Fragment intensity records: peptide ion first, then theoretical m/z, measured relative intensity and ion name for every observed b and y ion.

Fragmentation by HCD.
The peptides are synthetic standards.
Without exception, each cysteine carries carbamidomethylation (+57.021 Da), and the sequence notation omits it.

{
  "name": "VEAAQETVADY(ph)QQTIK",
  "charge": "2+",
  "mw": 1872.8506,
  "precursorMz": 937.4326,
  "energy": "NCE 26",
  "mz_values": [147.113, 229.118, 260.197, 300.155, 361.245, 371.193, 489.303, 499.251, 617.362, 628.294, 729.341, 752.340, 787.859, 823.377, 828.410, 860.391, 887.898, 899.447, 975.418, 1014.474, 1046.455, 1145.524, 1246.572, 1375.614, 1503.673, 1574.710],
  "intensity_values": [6, 13, 4, 20, 6, 13, 5, 13, 5, 12, 8, 9, 6, 7, 9, 14, 2, 3, 32, 2, 100, 32, 44, 22, 4, 3],
  "annotation": ["y(1)", "b(2)", "y(2)", "b(3)", "y(3)", "b(4)", "y(4)", "b(5)", "y(5)", "b(6)", "b(7)", "y(12)(2+)", "y(13)(2+)", "y(14)(2+)", "b(8)", "y(6)", "y(15)(2+)", "b(9)", "y(7)", "b(10)", "y(8)", "y(9)", "y(10)", "y(11)", "y(12)", "y(13)"]
}

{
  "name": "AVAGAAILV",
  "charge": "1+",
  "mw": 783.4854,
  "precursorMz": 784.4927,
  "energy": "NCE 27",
  "mz_values": [171.113, 231.170, 242.150, 299.171, 344.254, 370.208, 415.292, 441.246, 543.350, 554.330, 614.387, 667.414],
  "intensity_values": [1, 4, 2, 5, 1, 21, 2, 100, 1, 89, 3, 27],
  "annotation": ["b(2)", "y(2)", "b(3)", "b(4)", "y(3)", "b(5)", "y(4)", "b(6)", "y(6)", "b(7)", "y(7)", "b(8)"]
}

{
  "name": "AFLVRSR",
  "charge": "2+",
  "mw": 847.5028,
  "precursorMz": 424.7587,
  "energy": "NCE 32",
  "mz_values": [175.119, 219.113, 259.164, 262.151, 315.706, 332.197, 389.240, 418.252, 431.265, 517.320, 587.366, 630.405, 674.398, 777.473],
  "intensity_values": [38, 100, 10, 23, 39, 26, 62, 12, 2, 22, 11, 27, 7, 4],
  "annotation": ["y(1)", "b(2)", "y(4)(2+)", "y(2)", "y(5)(2+)", "b(3)", "y(6)(2+)", "y(3)", "b(4)", "y(4)", "b(5)", "y(5)", "b(6)", "y(6)"]
}

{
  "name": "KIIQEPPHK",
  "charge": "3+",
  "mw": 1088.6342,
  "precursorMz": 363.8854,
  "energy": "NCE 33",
  "mz_values": [147.113, 239.642, 242.186, 284.172, 355.270, 381.224, 478.277, 483.329, 607.320, 612.372, 735.378],
  "intensity_values": [13, 19, 13, 68, 42, 90, 100, 8, 5, 5, 2],
  "annotation": ["y(1)", "y(4)(2+)", "b(2)", "y(2)", "b(3)", "y(3)", "y(4)", "b(4)", "y(5)", "b(5)", "y(6)"]
}

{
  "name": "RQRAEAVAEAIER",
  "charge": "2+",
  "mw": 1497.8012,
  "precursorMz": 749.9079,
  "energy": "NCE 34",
  "mz_values": [175.119, 285.167, 488.283, 506.270, 541.789, 598.331, 607.828, 662.852, 671.857, 688.362, 858.468, 1011.533, 1058.548, 1324.697, 1342.707],
  "intensity_values": [100, 12, 47, 18, 18, 12, 12, 35, 100, 6, 18, 12, 18, 29, 6],
  "annotation": ["y(1)", "b(2)", "y(4)", "b(9)(2+)", "b(10)(2+)", "b(11)(2+)", "y(11)(2+)", "b(12)(2+)", "y(12)(2+)", "y(6)", "y(8)", "b(9)", "y(10)", "b(12)", "y(12)"]
}

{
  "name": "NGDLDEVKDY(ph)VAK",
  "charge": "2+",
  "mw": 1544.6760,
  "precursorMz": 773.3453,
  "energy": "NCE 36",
  "mz_values": [147.113, 172.072, 218.150, 287.099, 400.183, 515.210, 560.248, 644.252, 675.275, 716.324, 803.370, 902.438, 986.443, 1031.481, 1146.508, 1229.472],
  "intensity_values": [95, 98, 71, 100, 7, 9, 50, 9, 64, 13, 79, 49, 12, 14, 50, 12],
  "annotation": ["y(1)", "b(2)", "y(2)", "b(3)", "b(4)", "b(5)", "y(4)", "b(6)", "y(5)", "y(12)(2+)", "y(6)", "y(7)", "b(9)", "y(8)", "y(9)", "b(10)"]
}

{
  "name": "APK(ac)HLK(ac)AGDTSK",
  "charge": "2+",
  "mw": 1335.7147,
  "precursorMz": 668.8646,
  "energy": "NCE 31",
  "mz_values": [147.113, 234.145, 335.193, 339.203, 476.262, 499.767, 507.241, 578.278, 584.820, 589.346, 633.346, 748.384, 759.451, 861.468, 998.527, 1002.537, 1168.632],
  "intensity_values": [31, 32, 51, 64, 10, 11, 15, 13, 54, 13, 100, 42, 12, 60, 71, 37, 11],
  "annotation": ["y(1)", "y(2)", "y(3)", "b(3)", "b(4)", "y(9)(2+)", "y(5)", "y(6)", "y(10)(2+)", "b(5)", "y(11)(2+)", "y(7)", "b(6)", "y(8)", "y(9)", "b(9)", "y(10)"]
}

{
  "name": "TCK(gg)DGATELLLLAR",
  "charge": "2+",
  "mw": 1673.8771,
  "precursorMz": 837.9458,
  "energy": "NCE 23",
  "mz_values": [175.119, 246.156, 262.086, 359.240, 472.324, 504.223, 585.408, 619.250, 707.407, 747.309, 827.535, 928.583, 999.620, 1056.641, 1171.668, 1203.567, 1316.651, 1413.806, 1429.736],
  "intensity_values": [32, 34, 30, 53, 39, 60, 31, 35, 100, 33, 16, 42, 19, 54, 82, 37, 31, 30, 25],
  "annotation": ["y(1)", "y(2)", "b(2)", "y(3)", "y(4)", "b(3)", "y(5)", "b(4)", "y(12)(2+)", "b(6)", "y(7)", "y(8)", "y(9)", "y(10)", "y(11)", "b(10)", "b(11)", "y(12)", "b(12)"]
}

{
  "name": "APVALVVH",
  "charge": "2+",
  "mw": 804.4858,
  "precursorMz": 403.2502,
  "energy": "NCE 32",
  "mz_values": [156.077, 169.097, 255.145, 268.166, 339.203, 354.214, 367.732, 467.298, 538.335, 637.403, 734.456],
  "intensity_values": [100, 34, 50, 19, 4, 13, 25, 13, 47, 24, 3],
  "annotation": ["y(1)", "b(2)", "y(2)", "b(3)", "b(4)", "y(3)", "y(7)(2+)", "y(4)", "y(5)", "y(6)", "y(7)"]
}

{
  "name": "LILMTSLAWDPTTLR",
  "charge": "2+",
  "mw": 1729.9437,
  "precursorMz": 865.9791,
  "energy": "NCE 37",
  "mz_values": [175.119, 227.175, 288.203, 340.259, 389.251, 490.298, 587.351, 702.378, 888.457, 959.495, 1072.579, 1159.611, 1260.658, 1391.699, 1504.783],
  "intensity_values": [10, 34, 2, 10, 2, 1, 100, 6, 11, 16, 6, 11, 11, 7, 4],
  "annotation": ["y(1)", "b(2)", "y(2)", "b(3)", "y(3)", "y(4)", "y(5)", "y(6)", "y(7)", "y(8)", "y(9)", "y(10)", "y(11)", "y(12)", "y(13)"]
}

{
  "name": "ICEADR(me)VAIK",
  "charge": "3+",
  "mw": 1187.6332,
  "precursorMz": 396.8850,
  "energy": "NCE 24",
  "mz_values": [147.113, 260.197, 274.122, 393.745, 429.711, 458.267, 465.229, 538.282, 600.419, 786.483, 929.451],
  "intensity_values": [8, 3, 5, 5, 1, 34, 3, 100, 1, 4, 9],
  "annotation": ["y(1)", "y(2)", "b(2)", "y(7)(2+)", "b(7)(2+)", "y(8)(2+)", "b(8)(2+)", "y(9)(2+)", "y(5)", "y(7)", "b(8)"]
}

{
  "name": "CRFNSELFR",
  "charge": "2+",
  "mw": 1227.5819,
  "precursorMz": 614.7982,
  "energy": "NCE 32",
  "mz_values": [175.119, 317.139, 322.187, 397.666, 435.271, 534.783, 564.314, 578.250, 651.346, 665.282, 765.389, 794.325, 907.409, 912.457, 1054.477],
  "intensity_values": [100, 15, 12, 7, 46, 5, 9, 10, 20, 13, 33, 79, 57, 67, 39],
  "annotation": ["y(1)", "b(2)", "y(2)", "b(6)(2+)", "y(3)", "y(8)(2+)", "y(4)", "b(4)", "y(5)", "b(5)", "y(6)", "b(6)", "b(7)", "y(7)", "b(8)"]
}

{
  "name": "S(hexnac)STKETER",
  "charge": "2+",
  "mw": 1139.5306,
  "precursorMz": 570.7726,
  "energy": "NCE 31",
  "mz_values": [175.119, 304.162, 331.677, 382.201, 405.209, 425.717, 534.252, 662.347, 763.394],
  "intensity_values": [76, 7, 17, 100, 66, 66, 91, 70, 59],
  "annotation": ["y(1)", "y(2)", "y(5)(2+)", "y(6)(2+)", "y(3)", "y(7)(2+)", "y(4)", "y(5)", "y(6)"]
}